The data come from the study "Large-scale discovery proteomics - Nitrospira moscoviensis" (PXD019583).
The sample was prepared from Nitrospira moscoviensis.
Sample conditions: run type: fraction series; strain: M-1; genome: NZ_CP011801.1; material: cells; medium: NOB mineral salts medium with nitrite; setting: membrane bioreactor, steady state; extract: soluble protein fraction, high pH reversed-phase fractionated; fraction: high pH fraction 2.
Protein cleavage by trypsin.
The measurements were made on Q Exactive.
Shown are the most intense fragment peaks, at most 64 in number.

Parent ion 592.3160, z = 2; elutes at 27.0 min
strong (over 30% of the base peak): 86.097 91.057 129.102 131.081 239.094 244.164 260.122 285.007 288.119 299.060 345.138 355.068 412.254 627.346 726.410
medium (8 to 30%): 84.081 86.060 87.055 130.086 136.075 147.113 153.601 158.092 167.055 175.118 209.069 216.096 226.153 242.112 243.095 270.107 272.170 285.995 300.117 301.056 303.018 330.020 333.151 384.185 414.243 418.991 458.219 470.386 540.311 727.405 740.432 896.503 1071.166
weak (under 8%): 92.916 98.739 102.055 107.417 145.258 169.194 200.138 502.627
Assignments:
147.11: y_1 +K
244.16: y_2 +P
412.25: y_4 +PA
540.31: y_6 +GA
627.35: y_7 +S
726.41: y_8 +V
896.50: y_10 +GI
288.12: b_2 +[+57.0215]-TE
345.14: b_3 +G
458.22: b_4 +I
129.10: y_1-H2O
130.09: y_1-NH3
226.15: y_2-H2O
270.11: b_2-H2O
131.08: a_1
260.12: a_2
216.10: internal SGA
84.08: imm(K-NH3)
86.10: imm(L/I)
102.06: imm(E)
Assignment: [+57.0215]-TEGIVSGAPAPK
ID confidence: 0.60
Other candidates: TE[+57.0215]GIVSGAPAPK (0.10); none of these (0.30)
The site of the modification is ambiguous.
Neutral mass: 1182.617 Da